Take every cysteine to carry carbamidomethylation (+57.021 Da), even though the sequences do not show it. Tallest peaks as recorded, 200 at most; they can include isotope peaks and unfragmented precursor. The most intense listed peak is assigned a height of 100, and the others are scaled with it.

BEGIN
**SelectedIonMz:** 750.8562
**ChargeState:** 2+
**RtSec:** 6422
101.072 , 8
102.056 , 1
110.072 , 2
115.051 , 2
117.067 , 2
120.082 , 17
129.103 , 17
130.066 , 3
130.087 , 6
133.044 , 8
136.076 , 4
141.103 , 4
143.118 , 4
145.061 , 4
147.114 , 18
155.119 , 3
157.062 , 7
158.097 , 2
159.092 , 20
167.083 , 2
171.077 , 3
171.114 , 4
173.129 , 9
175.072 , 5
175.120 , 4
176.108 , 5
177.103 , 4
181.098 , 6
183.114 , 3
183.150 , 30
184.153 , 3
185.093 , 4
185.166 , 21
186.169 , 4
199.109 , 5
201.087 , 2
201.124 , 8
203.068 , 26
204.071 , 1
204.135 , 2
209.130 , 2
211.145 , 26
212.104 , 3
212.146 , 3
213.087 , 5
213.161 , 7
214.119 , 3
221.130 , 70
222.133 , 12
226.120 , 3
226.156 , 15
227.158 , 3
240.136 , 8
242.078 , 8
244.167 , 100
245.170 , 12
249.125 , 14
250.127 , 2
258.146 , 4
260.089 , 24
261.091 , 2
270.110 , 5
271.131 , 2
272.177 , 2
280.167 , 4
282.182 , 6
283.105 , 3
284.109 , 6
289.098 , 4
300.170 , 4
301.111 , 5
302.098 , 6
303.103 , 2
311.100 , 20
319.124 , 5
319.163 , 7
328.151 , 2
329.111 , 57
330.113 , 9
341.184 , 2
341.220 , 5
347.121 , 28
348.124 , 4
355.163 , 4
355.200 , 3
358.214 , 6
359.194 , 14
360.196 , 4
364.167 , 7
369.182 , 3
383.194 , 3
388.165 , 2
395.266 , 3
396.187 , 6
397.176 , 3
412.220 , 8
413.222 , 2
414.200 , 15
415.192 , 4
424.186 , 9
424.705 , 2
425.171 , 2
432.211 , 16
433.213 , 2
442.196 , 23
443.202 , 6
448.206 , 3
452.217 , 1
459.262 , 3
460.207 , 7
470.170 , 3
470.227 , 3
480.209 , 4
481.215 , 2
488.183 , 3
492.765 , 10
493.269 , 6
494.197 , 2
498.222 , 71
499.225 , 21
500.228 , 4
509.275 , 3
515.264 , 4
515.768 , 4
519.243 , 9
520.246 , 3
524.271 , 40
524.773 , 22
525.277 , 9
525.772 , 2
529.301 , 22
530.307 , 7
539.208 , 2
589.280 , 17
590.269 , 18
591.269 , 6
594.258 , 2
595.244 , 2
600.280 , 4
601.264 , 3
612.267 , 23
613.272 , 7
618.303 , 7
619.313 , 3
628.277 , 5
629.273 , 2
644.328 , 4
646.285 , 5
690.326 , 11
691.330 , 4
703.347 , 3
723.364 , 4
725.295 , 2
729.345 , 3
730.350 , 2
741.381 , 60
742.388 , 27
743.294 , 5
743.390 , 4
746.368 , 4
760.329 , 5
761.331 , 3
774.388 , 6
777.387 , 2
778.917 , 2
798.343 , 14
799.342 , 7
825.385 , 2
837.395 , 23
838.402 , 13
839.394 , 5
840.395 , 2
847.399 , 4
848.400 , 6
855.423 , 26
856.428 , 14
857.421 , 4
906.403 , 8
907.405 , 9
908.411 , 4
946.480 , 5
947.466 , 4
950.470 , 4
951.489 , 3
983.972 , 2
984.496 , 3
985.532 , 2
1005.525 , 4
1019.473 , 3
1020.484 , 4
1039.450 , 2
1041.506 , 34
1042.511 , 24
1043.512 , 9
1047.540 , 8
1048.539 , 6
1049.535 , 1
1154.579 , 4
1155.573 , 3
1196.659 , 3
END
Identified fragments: y1 at 147.11, y2 at 244.17, y3 at 359.19, y5 at 529.30, y6 at 644.33, y7 at 741.38, y8 at 855.42, y9 at 1041.51, y10 at 1154.58, b2 at 203.07, b3 at 260.09, b4 at 347.12, b5 at 460.21, b6 at 646.29, b7 at 760.33, y1-H2O at 129.10, y1-NH3 at 130.09, y2-H2O at 226.16, y3-H2O at 341.18, y7-H2O at 723.36, b3-H2O at 242.08, b4-H2O at 329.11, b5-H2O at 442.20, b6-H2O at 628.28, a2 at 175.07, a4 at 319.12, a5 at 432.21, int GS-CO at 117.07, int GI-CO at 143.12, int GS at 145.06, int GI at 171.11, int SI-CO at 173.13, int SI-H2O at 183.11, int PD-CO at 185.09, int SI at 201.12, int NP at 212.10, int PD at 213.09, int GSI-H2O at 240.14, int GSI at 258.15, int PDG at 270.11, int IW-CO at 272.18, int IW at 300.17, int PDGI at 383.19, int PDGID at 498.22, immonium W at 159.09, b2+i at 204.07, y2-H2O+i at 227.16, y2+i at 245.17, b3+i at 261.09, b4-H2O+i at 330.11, b4+i at 348.12, y3+i at 360.20, a5+i at 433.21, b5-H2O+i at 443.20, int PDGID+i at 499.23, int PDGID+2i at 500.23, y5+i at 530.31, y7+i at 742.39, y7+2i at 743.39, b7+i at 761.33, y8+i at 856.43, y9+i at 1042.51, y9+2i at 1043.51, y10+i at 1155.57
Proposed peptide: SDGSIWNPDGIDPK
Conf.: 99%
Precursor mass error: +5.7 ppm; Share of listed intensity explained: 50%; Measured neutral mass: 1499.698 Da

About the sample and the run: The sample was prepared from Homo sapiens. The spectra were recorded with HCD fragmentation.